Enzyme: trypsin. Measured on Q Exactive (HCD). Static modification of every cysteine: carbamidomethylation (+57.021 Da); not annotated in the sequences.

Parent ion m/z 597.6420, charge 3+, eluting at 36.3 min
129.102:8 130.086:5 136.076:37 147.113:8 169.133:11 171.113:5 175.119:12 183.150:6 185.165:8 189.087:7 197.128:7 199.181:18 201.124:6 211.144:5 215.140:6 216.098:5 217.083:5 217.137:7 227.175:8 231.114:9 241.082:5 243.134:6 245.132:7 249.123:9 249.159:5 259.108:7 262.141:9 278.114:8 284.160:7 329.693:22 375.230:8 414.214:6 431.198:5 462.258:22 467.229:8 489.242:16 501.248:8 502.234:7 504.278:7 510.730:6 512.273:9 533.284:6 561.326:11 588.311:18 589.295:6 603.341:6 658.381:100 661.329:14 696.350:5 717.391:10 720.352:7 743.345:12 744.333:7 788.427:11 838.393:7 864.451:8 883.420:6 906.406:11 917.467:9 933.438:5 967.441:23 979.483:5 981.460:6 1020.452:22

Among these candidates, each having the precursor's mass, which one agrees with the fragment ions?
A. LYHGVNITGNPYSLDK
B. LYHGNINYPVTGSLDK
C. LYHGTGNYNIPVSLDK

C fits best. Matched b and y ion counts: 5 for A, 5 for B and 12 for C.

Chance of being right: 99%
Assigned peaks:
m/z 129.102: y_1-H2O
m/z 130.086: y_1-NH3
m/z 136.076: imm. Y
m/z 147.113: y_1
m/z 169.133: internal PV-CO
m/z 183.150: internal IP-CO
m/z 197.128: internal PV
m/z 201.124: internal SL
m/z 211.144: internal IP
m/z 216.098: internal GTG
m/z 249.159: a_2
m/z 262.141: y_2
m/z 278.114: internal NY
m/z 284.160: internal PVS
m/z 329.693: y_6^2
m/z 375.230: y_3
m/z 414.214: b_3
m/z 462.258: y_4
m/z 510.730: b_9^2
m/z 512.273: internal PVSLD
m/z 561.326: y_5
m/z 658.381: y_6
m/z 743.345: b_7
m/z 906.406: b_8
m/z 1020.452: b_9